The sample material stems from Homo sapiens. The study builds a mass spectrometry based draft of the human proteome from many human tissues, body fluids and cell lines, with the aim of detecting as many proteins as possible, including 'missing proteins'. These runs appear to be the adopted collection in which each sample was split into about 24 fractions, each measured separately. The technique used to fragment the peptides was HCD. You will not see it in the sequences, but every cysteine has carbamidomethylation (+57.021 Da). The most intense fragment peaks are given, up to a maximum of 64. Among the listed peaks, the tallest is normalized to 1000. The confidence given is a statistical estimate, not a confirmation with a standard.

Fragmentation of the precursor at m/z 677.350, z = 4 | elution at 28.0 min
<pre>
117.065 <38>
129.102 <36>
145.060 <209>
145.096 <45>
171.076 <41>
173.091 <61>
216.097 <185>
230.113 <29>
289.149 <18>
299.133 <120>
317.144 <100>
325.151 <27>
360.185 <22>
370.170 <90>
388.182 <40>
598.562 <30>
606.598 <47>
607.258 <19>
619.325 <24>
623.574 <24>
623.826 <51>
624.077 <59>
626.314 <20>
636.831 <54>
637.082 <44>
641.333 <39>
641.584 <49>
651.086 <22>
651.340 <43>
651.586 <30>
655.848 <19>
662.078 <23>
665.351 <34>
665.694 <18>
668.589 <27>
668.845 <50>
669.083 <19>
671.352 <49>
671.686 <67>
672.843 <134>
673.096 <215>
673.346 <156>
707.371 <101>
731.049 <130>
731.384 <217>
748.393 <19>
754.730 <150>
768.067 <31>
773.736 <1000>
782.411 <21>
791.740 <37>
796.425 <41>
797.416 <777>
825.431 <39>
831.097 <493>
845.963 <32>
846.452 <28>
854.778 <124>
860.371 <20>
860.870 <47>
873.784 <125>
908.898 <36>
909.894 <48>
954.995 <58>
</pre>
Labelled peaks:
y(19)+++ 707.371
y(20)+++ 731.049
y(21)+++ 754.730
y(22)+++ 773.736
y(23)+++ 797.416
y(24)+++ 831.097
y(24)++++ 623.574
y(25)+++ 854.778
y(25)++++ 641.333
y(26)+++ 873.784
b(2) 145.060
b(3) 216.097
b(4) 317.144
b(5) 388.182
b(4)-H2O 299.133
b(5)-H2O 370.170
a(2) 117.065
a(4) 289.149
a(5) 360.185
prec-H2O++++ 672.843
prec-NH3++++ 673.096
internal AT-CO 145.096
internal AT 173.091
internal GAT 230.113
y(24)++++ M+1 623.826
y(24)++++ M+2 624.077
y(25)++++ M+1 641.584
prec-NH3++++ M+1 673.346
y(20)+++ M+1 731.384
Best hit: SGATAGAAGGRGKGAYQDRDKPAQIRF - 90%
Modified residues: none | Formula: C114H184N40O37 | Intensity explained: 80% | From protein: T-complex protein 1 subunit delta (CCT4, P50991) | Observed mass: 2705.371 Da | Order not shown by the fragments: G9-F27